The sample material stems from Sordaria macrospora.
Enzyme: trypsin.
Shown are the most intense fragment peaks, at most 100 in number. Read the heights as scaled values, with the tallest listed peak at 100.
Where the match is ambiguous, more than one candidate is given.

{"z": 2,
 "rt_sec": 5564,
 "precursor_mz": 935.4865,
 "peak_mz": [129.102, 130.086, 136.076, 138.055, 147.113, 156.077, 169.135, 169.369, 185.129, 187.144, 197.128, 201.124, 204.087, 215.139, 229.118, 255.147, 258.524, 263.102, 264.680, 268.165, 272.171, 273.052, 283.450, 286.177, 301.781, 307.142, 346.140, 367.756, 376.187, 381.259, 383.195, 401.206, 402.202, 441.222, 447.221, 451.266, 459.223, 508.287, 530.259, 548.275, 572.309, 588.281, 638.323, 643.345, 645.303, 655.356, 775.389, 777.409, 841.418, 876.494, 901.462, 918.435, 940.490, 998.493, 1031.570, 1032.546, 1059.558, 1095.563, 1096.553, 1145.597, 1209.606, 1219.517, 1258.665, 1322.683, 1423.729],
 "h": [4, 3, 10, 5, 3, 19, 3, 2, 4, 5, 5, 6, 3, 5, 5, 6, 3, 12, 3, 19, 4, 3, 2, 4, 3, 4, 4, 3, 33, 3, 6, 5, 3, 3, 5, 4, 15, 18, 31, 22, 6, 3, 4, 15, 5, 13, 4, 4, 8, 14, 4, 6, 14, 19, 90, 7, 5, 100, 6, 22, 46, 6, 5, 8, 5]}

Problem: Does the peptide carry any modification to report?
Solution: Yes, the peptide has oxidation on M10.

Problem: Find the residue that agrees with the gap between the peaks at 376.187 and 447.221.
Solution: The observed gap, 71.034, agrees with the residue mass of alanine (A), 71.037.

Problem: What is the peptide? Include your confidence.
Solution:
1) FDLATINPPM(+15.99)VFGPVVH 0.99

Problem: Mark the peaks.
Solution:
m/z 156.08: y1
m/z 255.15: y2
m/z 451.27: y4
m/z 508.29: y5
m/z 655.36: y6
m/z 901.46: y8
m/z 998.49: y9
m/z 1095.56: y10
m/z 1209.61: y11
m/z 1322.68: y12
m/z 1423.73: y13
m/z 263.10: b2
m/z 376.19: b3
m/z 447.22: b4
m/z 548.28: b5
m/z 775.39: b7
m/z 1031.57: y10-64
m/z 530.26: b5-18
m/z 643.35: b6-18
m/z 169.14: internal PV-28
m/z 185.13: internal LA
m/z 187.14: internal TI-28
m/z 197.13: internal PV
m/z 201.12: internal DL-28
m/z 215.14: internal TI
m/z 229.12: internal DL
m/z 268.17: internal LAT-18
m/z 286.18: internal LAT
m/z 588.28: internal PPM(+15.99)VF
m/z 645.30: internal PPM(+15.99)VFG

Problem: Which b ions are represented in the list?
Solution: b2, b3, b4, b5 and b7.

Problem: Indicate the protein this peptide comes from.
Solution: NAD-dependent epimerase/dehydratase domain-containing protein (SMACR_04076, A0A8S8ZKU8), residues 190 to 206.